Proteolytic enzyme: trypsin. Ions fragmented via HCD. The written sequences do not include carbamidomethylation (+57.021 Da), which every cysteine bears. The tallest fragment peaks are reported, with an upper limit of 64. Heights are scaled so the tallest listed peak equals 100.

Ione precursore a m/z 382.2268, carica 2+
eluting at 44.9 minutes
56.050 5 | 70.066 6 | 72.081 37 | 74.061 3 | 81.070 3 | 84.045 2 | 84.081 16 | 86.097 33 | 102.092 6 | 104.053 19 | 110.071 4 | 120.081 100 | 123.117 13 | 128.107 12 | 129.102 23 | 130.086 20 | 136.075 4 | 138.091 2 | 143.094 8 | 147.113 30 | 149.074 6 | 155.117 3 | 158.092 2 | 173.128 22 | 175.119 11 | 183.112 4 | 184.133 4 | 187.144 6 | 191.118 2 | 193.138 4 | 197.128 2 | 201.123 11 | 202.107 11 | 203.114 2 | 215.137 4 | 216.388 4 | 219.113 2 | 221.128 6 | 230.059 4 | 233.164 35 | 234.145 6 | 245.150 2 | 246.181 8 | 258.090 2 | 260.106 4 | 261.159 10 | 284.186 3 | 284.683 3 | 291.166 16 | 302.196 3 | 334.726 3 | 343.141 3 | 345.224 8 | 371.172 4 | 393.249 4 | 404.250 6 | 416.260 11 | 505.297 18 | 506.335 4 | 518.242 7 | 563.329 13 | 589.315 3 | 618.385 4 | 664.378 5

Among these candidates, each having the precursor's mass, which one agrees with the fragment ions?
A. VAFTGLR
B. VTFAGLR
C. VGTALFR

Option B: VTFAGLR. Matching b and y ions: 3 for A, 6 for B and 2 for C.

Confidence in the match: 99%
Fragment matches: 175.119 = y(1); 345.224 = y(3); 416.260 = y(4); 563.329 = y(5); 664.378 = y(6); 201.123 = b(2); 158.092 = y(1)-17; 183.112 = b(2)-18; 173.128 = a(2); 191.118 = internal FA-28; 219.113 = internal FA; 72.081 = immonium V; 74.061 = immonium T; 86.097 = immonium L/I; 120.081 = immonium F